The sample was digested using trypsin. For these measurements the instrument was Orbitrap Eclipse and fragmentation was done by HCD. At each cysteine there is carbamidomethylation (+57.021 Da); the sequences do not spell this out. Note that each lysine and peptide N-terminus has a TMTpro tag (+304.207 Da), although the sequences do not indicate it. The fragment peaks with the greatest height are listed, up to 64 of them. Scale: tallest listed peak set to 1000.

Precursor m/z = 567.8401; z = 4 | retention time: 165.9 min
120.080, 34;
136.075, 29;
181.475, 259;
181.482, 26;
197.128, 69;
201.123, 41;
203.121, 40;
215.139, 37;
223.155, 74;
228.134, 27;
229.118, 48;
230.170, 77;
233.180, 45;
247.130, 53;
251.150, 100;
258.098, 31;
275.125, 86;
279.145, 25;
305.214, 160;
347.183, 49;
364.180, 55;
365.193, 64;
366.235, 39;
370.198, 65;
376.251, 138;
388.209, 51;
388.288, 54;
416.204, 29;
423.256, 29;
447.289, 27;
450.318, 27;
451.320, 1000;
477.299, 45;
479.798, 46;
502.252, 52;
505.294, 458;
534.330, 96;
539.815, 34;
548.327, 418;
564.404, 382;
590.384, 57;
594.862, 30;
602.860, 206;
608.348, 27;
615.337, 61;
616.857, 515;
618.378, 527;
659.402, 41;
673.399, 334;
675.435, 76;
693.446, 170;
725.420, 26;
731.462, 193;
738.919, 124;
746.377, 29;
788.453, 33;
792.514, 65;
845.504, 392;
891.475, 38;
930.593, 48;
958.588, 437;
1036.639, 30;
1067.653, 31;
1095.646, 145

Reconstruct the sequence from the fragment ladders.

Since the precursor at m/z 567.8401 has charge 4+, its neutral mass is 2267.331 Da.

Series: y; read from: C-terminus; start: water plus a proton (19.018):
y1 451.320: +432.302 = K(+304.21)
y2 564.404: +113.084 = L/I
y3 693.446: +129.042 = E
y4 792.514: +99.068 = V
y6 1036.639: +244.125 = a gap consistent with F + P, or L/I + M
From the last y ion up to MH+: 1231.70 = a gap, left open

The b ions, taken from the N-terminus, build up from a proton (1.007):
b1 376.251: +375.244 = A with the terminal +304.21
b2 505.294: +129.043 = E
b3 618.378: +113.084 = L/I
b4 731.462: +113.084 = L/I
b5 845.504: +114.042 = N
b6 958.588: +113.084 = L/I
b7 1095.646: +137.058 = H

Given the precursor mass, the b ion at 1095.646 and the y ion at 1036.639 break bonds that are 137.06 apart: H

Sequence with mass gaps: AELLNLHH<gap 244.125>VELK. I and L are not distinguished.

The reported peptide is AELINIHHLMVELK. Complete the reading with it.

- LM: calculated 244.125, observed 244.125
The whole peptide comes to 2267.332 Da, against 2267.331 measured.

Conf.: 0.99
Matched peaks: internal VE-CO (201.123), internal IH-CO (223.155), internal IN (228.134), internal VE (229.118), internal HH-CO (247.130), internal IH (251.150), internal HH (275.125), whole tag (305.214), internal NIH (365.193), b1 (376.251), internal IHH (388.209), y1 (451.320), a2 (477.299), internal NIHH (502.252), b2 (505.294), b7-NH3 2+ (539.815), b7 2+ (548.327), y2 (564.404), a3 (590.384), b8-NH3 2+ (608.348), b8 2+ (616.857), b3 (618.378), b9 2+ (673.399), y3-H2O (675.435), y3 (693.446), b4 (731.462), b10 2+ (738.919), b11 2+ (788.453), y4 (792.514), b5 (845.504), a6 (930.593), b6 (958.588), y6 (1036.639), a7 (1067.653), b7 (1095.646)